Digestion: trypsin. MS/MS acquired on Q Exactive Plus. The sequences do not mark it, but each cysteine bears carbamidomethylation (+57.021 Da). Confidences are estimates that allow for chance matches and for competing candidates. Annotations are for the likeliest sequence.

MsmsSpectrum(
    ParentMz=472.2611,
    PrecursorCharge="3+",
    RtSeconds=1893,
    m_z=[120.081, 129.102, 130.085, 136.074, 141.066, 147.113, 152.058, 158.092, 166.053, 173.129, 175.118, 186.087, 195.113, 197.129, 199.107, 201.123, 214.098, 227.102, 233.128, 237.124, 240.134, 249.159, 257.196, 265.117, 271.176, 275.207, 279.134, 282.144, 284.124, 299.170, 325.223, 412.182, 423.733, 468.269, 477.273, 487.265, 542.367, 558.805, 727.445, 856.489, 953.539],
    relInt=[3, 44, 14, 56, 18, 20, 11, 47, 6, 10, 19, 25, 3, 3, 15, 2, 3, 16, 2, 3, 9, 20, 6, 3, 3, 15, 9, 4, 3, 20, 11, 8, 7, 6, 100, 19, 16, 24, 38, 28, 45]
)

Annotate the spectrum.
mz,ion
129.102,y1-H2O
130.085,y1-NH3
136.074,immonium Y
147.113,y1
158.092,a2
186.087,b2
197.129,internal-PV
199.107,internal-PE-CO
227.102,internal-PE
257.196,y2-H2O
271.176,a3
275.207,y2
282.144,b3-NH3
284.124,internal-PEG
299.170,b3
325.223,internal-PVK
412.182,internal-PEGQ
468.269,y9-H2O(2+)
477.273,y9(2+)
542.367,y5
558.805,y10(2+)
727.445,y7
856.489,y8
953.539,y9

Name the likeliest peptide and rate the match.
* NALYPEGQAPVKK (0.99)

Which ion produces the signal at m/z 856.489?
m/z 856.489 represents y8, namely the last 8 residues (EGQAPVKK), charge 1+.

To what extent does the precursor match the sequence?
A theoretical m/z of 472.2611 puts the error at -0.1 ppm.

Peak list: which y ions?
y1, y2, y5, y7, y8, y9 and y10.